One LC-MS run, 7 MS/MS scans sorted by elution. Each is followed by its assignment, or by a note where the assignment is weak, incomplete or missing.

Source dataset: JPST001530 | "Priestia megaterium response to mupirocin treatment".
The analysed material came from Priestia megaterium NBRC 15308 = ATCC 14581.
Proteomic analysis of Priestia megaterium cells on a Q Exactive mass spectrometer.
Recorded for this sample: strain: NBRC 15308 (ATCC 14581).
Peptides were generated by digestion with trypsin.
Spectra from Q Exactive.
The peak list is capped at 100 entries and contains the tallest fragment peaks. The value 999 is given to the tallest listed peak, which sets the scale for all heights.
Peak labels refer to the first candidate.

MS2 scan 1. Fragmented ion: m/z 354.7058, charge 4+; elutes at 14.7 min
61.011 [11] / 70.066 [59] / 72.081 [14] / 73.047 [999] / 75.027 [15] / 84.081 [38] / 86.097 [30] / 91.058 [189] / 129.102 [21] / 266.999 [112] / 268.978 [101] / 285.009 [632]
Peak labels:
70.066 imm(P)
72.081 imm(V)
84.081 imm(K-NH3)
Call: KVSTVKPYPSPGR (0.60)

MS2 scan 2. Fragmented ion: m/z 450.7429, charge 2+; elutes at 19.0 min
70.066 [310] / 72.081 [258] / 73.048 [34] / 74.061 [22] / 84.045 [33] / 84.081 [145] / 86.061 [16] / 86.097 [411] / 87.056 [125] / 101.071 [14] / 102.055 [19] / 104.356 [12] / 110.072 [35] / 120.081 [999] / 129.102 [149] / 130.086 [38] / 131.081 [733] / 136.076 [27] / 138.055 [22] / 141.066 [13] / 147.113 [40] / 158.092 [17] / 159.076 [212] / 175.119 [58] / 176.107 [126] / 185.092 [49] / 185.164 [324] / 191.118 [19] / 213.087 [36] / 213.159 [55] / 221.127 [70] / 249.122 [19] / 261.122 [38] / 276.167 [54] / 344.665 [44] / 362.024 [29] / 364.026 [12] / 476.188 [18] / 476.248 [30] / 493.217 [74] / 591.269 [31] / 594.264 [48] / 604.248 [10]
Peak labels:
175.119 y1+ +R
276.167 y2+ +T
476.248 y4+ +AE
591.269 y5+ +D
344.665 y6++ +P
213.159 b2+ +VI
158.092 y1-NH3+
185.164 a2+
70.066 imm(P)
72.081 imm(V)
74.061 imm(T)
84.045 imm(E-H2O)
86.097 imm(L/I)
102.055 imm(E)
Call: VIPDAETR (0.99)
Intensity explained: 35%

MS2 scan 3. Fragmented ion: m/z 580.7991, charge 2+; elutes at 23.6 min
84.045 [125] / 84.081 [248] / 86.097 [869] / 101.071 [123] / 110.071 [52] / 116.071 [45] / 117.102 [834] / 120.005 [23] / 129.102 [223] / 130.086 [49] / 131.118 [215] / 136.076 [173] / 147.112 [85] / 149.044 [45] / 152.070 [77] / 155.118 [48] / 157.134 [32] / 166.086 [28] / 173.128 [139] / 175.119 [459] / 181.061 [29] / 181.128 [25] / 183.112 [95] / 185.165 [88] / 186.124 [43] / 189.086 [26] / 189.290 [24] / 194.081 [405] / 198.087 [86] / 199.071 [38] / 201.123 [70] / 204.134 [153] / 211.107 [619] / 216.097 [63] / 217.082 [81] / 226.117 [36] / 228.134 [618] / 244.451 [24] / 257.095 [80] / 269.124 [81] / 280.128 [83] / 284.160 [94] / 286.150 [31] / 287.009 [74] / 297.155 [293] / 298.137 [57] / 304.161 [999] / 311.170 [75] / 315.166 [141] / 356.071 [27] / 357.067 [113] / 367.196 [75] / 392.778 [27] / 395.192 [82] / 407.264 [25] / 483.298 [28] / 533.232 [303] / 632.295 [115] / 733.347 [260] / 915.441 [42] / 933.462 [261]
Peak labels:
175.119 y1+ +R
304.161 y2+ +E
533.232 y5+ +GGD
632.295 y6+ +V
733.347 y7+ +T
933.462 y9+ +SL
228.134 b2+ +VQ
315.166 b3+ +S
286.150 y2-H2O+
211.107 b2-NH3+
297.155 b3-H2O+
298.137 b3-NH3+
173.128 SL-CO internal
183.112 SL-H2O internal
198.087 QS-H2O internal
201.123 SL internal
216.097 QS internal
84.045 imm(E-H2O)
86.097 imm(L/I)
101.071 imm(Q)
Call: VQSLTVGGDER (0.99)
Intensity explained: 59%

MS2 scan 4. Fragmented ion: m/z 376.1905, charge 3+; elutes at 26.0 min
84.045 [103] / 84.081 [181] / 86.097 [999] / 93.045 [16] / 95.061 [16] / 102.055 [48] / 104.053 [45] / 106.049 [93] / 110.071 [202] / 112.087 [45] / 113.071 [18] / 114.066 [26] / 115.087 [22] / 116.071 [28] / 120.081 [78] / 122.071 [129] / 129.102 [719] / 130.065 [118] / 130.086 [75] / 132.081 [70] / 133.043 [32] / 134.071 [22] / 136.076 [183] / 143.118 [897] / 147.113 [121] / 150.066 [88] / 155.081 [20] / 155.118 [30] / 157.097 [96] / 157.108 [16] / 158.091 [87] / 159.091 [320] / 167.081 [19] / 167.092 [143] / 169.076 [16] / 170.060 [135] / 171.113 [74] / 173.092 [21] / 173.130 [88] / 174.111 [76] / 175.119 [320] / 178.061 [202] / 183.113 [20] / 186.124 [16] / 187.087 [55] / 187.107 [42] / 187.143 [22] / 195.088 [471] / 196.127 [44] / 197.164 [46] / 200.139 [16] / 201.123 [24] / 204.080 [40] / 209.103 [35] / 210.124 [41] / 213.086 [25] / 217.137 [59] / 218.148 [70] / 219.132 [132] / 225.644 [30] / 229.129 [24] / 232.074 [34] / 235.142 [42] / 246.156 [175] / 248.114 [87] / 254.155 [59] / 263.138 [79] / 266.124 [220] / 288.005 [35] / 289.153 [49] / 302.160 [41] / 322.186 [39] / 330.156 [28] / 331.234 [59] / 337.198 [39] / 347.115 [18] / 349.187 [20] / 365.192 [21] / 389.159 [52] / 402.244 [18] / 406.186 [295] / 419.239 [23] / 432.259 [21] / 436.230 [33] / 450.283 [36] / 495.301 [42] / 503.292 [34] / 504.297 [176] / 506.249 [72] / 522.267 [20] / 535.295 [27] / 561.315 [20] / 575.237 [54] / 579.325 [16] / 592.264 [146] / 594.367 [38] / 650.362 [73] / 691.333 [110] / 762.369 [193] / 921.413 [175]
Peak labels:
175.119 y1+ +R
322.186 y2+ +F
522.267 y4+ +AE
157.108 y1-H2O+
158.091 y1-NH3+
302.160 y5-H2O++
330.156 b6-NH3++
84.045 imm(E-H2O)
84.081 imm(K-NH3)
102.055 imm(E)
104.053 imm(M)
112.087 imm(R-NH3)
120.081 imm(F)
Call: KEM[Oxidation]TVAEFR (0.85)
Intensity explained: 11%

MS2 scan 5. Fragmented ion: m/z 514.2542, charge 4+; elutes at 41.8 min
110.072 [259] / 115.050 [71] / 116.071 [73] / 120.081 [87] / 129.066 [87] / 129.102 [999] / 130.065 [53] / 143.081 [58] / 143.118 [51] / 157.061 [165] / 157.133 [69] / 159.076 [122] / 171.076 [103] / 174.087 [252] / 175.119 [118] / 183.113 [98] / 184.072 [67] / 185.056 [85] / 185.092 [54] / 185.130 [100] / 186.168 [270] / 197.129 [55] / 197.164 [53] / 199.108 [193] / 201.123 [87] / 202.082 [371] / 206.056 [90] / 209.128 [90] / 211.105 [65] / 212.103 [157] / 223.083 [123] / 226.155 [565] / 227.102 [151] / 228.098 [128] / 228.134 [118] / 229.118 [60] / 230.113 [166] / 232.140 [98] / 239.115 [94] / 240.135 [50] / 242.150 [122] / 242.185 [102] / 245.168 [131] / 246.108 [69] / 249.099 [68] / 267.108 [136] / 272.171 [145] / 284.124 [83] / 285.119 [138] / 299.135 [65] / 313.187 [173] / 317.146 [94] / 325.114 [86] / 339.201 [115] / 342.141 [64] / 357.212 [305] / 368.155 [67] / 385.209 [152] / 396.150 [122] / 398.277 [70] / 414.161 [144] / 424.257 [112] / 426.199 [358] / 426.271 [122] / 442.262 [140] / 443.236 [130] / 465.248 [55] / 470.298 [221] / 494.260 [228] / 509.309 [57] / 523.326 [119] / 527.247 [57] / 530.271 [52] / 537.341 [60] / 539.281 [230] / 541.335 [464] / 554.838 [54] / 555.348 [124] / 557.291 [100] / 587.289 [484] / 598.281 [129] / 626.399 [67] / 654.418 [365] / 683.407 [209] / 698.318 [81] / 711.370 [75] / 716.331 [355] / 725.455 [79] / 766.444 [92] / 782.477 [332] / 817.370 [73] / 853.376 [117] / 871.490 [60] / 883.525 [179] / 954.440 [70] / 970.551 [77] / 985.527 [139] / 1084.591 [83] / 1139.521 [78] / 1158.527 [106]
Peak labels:
175.119 y1+ +R
232.140 y2+ +G
443.236 y4+ +PN
530.271 y5+ +S
587.289 y6+ +G
716.331 y7+ +E
954.440 y9+ +TH
1158.527 y11+ +GF
557.291 b5+
698.318 y7-H2O+
426.199 b4-H2O+
539.281 b5-H2O+
110.072 imm(H)
120.081 imm(F)
Call: EAKDLLPEGFTHEGSPNGR (0.99)
Intensity explained: 18%

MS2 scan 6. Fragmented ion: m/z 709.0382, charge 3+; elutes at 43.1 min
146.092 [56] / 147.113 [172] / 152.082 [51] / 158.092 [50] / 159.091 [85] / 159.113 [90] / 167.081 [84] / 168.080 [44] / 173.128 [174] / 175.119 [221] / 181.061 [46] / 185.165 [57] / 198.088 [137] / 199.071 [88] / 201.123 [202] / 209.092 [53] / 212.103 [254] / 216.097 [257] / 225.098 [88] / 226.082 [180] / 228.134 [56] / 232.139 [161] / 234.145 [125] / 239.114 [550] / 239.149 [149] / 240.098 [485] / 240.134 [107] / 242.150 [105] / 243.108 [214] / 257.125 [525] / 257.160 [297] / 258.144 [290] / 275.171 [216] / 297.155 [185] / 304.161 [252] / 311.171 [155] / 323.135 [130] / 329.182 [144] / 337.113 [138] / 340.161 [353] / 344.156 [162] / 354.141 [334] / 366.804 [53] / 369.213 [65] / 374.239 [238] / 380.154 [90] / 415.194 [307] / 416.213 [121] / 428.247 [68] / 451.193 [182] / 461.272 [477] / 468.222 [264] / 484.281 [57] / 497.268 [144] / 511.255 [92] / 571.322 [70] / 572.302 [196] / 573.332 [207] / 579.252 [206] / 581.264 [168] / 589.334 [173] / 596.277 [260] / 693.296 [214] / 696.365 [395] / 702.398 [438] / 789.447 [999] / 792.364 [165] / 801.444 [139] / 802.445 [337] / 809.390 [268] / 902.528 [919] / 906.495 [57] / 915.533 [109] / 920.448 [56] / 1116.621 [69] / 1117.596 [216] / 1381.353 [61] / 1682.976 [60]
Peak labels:
147.113 y1+ +K
275.171 y2+ +Q
374.239 y3+ +V
461.272 y4+ +S
589.334 y5+ +Q
789.447 y7+ +SL
902.528 y8+ +I
415.194 b4+
257.160 y2-H2O+
258.144 y2-NH3+
571.322 y5-H2O+
572.302 y5-NH3+
311.171 SLQ-H2O internal
329.182 SLQ internal
340.161 QPN internal
344.156 SQQ internal
416.213 SLQS internal
428.247 LQSV internal
468.222 QQPN internal
596.277 PNQQQ internal
Call: ASQQPNQQQNVISLQSVQK (0.90)
Intensity explained: 38%

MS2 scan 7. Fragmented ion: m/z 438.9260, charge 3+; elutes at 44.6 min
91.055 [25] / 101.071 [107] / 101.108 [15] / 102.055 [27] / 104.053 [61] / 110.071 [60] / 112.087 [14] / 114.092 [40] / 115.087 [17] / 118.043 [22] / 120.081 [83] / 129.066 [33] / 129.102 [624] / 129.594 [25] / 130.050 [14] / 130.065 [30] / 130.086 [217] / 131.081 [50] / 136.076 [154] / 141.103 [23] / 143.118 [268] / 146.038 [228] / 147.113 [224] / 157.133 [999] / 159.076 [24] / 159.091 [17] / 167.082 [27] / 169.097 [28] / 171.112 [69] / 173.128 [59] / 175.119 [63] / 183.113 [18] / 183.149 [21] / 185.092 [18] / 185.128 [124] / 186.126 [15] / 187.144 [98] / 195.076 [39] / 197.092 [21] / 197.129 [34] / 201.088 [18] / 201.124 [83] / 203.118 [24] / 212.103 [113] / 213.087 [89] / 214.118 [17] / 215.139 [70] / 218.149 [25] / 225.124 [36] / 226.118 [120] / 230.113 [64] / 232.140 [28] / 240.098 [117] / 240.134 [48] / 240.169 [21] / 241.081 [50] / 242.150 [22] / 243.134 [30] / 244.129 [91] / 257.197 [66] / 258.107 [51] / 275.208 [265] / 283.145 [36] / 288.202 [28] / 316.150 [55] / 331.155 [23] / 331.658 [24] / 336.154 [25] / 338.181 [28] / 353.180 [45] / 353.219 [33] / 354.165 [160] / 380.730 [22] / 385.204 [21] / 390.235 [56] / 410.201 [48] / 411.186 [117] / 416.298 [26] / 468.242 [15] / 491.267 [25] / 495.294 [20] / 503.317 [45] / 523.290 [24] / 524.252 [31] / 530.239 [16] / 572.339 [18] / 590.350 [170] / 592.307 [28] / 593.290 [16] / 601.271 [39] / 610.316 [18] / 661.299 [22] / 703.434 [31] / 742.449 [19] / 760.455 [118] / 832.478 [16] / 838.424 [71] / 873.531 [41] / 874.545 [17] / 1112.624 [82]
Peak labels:
147.113 y1+ +K
275.208 y2+ +K
390.235 y3+ +D
503.317 y4+ +L
590.350 y5+ +S
703.434 y6+ +L
760.455 y7+ +G
380.730 y7++
873.531 y8+ +L
185.128 b2+ +AI
129.102 y1-H2O+
130.086 y1-NH3+
257.197 y2-H2O+
129.594 y2-NH3++
572.339 y5-H2O+
742.449 y7-H2O+
1112.624 y10-H2O+
157.133 a2+
316.150 SLD internal
101.071 imm(Q)
101.108 imm(K)
102.055 imm(E)
Call: AIQELGLSLDKK (0.99)
Intensity explained: 47%